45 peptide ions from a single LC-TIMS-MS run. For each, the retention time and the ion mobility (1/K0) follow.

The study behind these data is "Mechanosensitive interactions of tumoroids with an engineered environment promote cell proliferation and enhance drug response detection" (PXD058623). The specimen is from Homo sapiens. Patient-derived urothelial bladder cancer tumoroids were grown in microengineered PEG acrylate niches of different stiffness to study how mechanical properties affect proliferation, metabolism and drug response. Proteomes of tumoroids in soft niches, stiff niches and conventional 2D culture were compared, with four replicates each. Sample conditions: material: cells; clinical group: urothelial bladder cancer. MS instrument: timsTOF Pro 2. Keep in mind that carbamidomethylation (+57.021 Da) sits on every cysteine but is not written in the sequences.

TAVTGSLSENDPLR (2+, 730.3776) RT 22.2 min; 1/K0 = 0.934
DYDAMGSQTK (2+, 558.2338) RT 10.3 min; 1/K0 = 0.847
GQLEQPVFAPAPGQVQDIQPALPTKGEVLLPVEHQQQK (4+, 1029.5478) RT 34.3 min; 1/K0 = 1.169
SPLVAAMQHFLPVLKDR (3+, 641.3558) RT 39.6 min; 1/K0 = 0.883
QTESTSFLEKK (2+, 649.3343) RT 12.4 min; 1/K0 = 0.937
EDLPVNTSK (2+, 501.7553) RT 12.3 min; 1/K0 = 0.796
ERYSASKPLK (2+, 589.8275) RT 6.3 min; 1/K0 = 0.862
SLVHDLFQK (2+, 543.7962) RT 25.7 min; 1/K0 = 0.848
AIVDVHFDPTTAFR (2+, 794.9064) RT 33.8 min; 1/K0 = 1.026
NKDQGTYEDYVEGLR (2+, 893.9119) RT 24.0 min; 1/K0 = 1.058
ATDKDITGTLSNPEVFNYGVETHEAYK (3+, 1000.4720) RT 29.6 min; 1/K0 = 1.118
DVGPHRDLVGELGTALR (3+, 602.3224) RT 29.4 min; 1/K0 = 0.796
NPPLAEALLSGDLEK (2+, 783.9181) RT 37.8 min; 1/K0 = 1.040
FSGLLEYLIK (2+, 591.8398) RT 41.9 min; 1/K0 = 0.865
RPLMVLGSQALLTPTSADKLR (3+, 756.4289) RT 31.8 min; 1/K0 = 1.018
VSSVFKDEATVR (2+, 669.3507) RT 15.1 min; 1/K0 = 0.948
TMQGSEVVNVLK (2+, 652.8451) RT 25.7 min; 1/K0 = 0.910
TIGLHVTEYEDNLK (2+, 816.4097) RT 25.0 min; 1/K0 = 1.047
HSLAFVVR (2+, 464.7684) RT 19.2 min; 1/K0 = 0.798
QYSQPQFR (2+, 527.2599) RT 13.2 min; 1/K0 = 0.817
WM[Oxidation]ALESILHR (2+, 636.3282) RT 31.5 min; 1/K0 = 0.922
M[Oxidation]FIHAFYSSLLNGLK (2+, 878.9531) RT 38.9 min; 1/K0 = 1.096
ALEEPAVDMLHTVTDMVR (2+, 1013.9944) RT 40.4 min; 1/K0 = 1.223
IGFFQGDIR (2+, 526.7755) RT 31.3 min; 1/K0 = 0.811
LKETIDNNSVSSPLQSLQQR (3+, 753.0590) RT 25.8 min; 1/K0 = 0.886
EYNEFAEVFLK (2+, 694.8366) RT 37.7 min; 1/K0 = 0.952
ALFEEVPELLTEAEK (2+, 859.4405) RT 41.5 min; 1/K0 = 1.058
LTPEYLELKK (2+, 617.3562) RT 21.3 min; 1/K0 = 0.920
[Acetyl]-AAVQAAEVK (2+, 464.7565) RT 17.5 min; 1/K0 = 0.797
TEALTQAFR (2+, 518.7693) RT 21.3 min; 1/K0 = 0.823
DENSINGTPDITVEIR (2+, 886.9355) RT 30.4 min; 1/K0 = 1.044
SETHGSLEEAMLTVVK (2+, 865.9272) RT 32.4 min; 1/K0 = 1.078
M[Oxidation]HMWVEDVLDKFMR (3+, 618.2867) RT 42.0 min; 1/K0 = 0.861
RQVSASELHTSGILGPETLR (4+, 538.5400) RT 23.9 min; 1/K0 = 0.831
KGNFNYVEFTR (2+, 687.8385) RT 22.4 min; 1/K0 = 0.956
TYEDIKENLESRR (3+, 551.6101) RT 15.6 min; 1/K0 = 0.790
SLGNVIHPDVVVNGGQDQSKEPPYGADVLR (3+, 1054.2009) RT 29.9 min; 1/K0 = 1.040
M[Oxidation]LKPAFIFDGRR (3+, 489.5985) RT 23.6 min; 1/K0 = 0.798
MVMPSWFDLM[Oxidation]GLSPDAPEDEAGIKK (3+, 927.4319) RT 40.5 min; 1/K0 = 0.994
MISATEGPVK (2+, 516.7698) RT 13.8 min; 1/K0 = 0.790
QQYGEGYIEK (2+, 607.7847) RT 14.7 min; 1/K0 = 0.882
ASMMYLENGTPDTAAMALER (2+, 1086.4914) RT 33.7 min; 1/K0 = 1.193
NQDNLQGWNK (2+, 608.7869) RT 14.8 min; 1/K0 = 0.865
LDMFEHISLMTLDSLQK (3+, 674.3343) RT 41.6 min; 1/K0 = 0.832
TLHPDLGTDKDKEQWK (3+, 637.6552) RT 13.3 min; 1/K0 = 0.818